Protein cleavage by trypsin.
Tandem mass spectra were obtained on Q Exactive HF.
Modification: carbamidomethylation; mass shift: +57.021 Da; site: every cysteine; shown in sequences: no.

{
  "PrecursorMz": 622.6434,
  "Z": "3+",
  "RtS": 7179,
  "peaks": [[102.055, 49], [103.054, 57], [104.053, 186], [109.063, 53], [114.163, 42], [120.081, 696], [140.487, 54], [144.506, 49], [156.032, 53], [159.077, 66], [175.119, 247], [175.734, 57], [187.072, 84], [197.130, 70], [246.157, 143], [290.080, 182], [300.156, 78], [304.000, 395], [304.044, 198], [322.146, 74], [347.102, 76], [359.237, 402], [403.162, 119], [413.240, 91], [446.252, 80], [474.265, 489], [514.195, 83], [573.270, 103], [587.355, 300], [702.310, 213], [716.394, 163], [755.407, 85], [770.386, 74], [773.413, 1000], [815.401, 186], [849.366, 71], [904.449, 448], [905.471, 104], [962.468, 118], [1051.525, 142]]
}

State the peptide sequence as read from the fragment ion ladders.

The 3+ precursor at m/z 622.6434 corresponds to a neutral mass of 1864.908 Da.

Here is the y series, read from the C-terminus and starting from water plus a proton (19.018):
y1 175.119: +156.101 = R
y2 246.157: +71.038 = A
y3 359.237: +113.080 = L/I
y4 474.265: +115.028 = D
y5 587.355: +113.090 = L/I
y6 716.394: +129.039 = E
y7 773.413: +57.019 = G
y8 904.449: +131.036 = M
y9 1051.525: +147.076 = F
Remainder from the last y ion to MH+: 814.39 = a gap of unknown composition

Stepping through the b ions from the N-terminus, beginning from a proton (1.007):
b 413.240: +412.233 = a gap of unknown composition
b 573.270: +160.030 = C(+57.02)
b 702.310: +129.040 = E
b 815.401: +113.091 = L/I
b 962.468: +147.067 = F

Partial sequence: <412.233>CELFMGELDLAR. L stands for leucine or isoleucine, which have the same mass.

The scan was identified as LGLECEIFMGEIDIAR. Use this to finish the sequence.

412.233 = LGLE (calculated 412.232)
Its calculated mass is 1864.906 Da, and the precursor gives 1864.908.

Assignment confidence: confident
Fragment assignments:
* 175.119 = y1
* 246.157 = y2
* 359.237 = y3
* 474.265 = y4
* 587.355 = y5
* 716.394 = y6
* 773.413 = y7
* 904.449 = y8
* 1051.525 = y9
* 413.240 = b4
* 573.270 = b5
* 702.310 = b6
* 815.401 = b7
* 962.468 = b8
* 755.407 = y7-H2O
* 159.077 = internal GE-CO
* 187.072 = internal GE
* 290.080 = internal EC
* 300.156 = internal GLE
* 403.162 = internal LEC
* 102.055 = Imm-E
* 104.053 = Imm-M
* 120.081 = Imm-F